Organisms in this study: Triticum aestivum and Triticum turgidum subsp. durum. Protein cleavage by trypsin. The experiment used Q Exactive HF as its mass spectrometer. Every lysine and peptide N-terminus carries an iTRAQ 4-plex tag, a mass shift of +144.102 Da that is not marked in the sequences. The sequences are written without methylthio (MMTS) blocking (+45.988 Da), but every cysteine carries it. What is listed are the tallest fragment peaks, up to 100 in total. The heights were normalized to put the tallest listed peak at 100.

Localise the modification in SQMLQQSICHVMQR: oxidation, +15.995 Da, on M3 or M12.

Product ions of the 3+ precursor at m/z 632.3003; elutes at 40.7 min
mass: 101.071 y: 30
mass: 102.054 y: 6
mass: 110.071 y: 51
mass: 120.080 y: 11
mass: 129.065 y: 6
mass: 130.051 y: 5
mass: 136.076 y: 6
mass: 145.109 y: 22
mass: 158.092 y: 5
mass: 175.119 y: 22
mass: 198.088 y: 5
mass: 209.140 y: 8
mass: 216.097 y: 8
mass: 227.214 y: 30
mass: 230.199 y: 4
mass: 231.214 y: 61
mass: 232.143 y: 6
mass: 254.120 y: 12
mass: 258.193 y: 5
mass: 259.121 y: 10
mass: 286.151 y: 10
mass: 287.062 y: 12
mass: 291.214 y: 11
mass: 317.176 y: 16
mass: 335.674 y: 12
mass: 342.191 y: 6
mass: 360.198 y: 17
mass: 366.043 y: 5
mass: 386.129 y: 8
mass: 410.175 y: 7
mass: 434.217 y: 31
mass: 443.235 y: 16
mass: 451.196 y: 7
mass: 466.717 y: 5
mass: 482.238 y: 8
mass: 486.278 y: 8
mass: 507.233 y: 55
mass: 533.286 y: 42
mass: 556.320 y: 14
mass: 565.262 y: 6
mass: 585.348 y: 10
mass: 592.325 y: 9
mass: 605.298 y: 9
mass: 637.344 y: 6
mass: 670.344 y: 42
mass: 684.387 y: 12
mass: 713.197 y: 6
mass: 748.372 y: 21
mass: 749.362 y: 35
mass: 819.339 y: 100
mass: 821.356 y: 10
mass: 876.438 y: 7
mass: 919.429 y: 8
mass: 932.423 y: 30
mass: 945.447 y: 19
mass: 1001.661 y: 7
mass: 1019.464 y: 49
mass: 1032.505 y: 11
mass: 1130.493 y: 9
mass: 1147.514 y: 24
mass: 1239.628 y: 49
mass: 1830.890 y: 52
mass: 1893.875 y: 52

The ions b3 at 507.233, y6 at 819.339 and y8 at 1019.464 fit M3 and not M12. The site is M3: SQM[+15.9949]LQQSICHVMQR.

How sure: 99%
Ion assignments:
Q immonium	101.071
H immonium	110.071
whole tag	145.109
y1-NH3	158.092
y1	175.119
int. QS-H2O	198.088
int. QS	216.097
b1	232.143
y2-NH3	286.151
int. CH	287.062
y5++	335.674
b2-H2O	342.191
b2	360.198
int. CHV	386.129
y6++	410.175
y3	434.217
b3-CH4SO	443.235
y7++	466.717
b3	507.233
y4	533.286
b4-CH4SO	556.320
y9-H2O++	565.262
y5	670.344
b5	748.372
y6	819.339
b6	876.438
y7	932.423
b7-H2O	945.447
y8	1019.464
y9-NH3	1130.493
y9	1147.514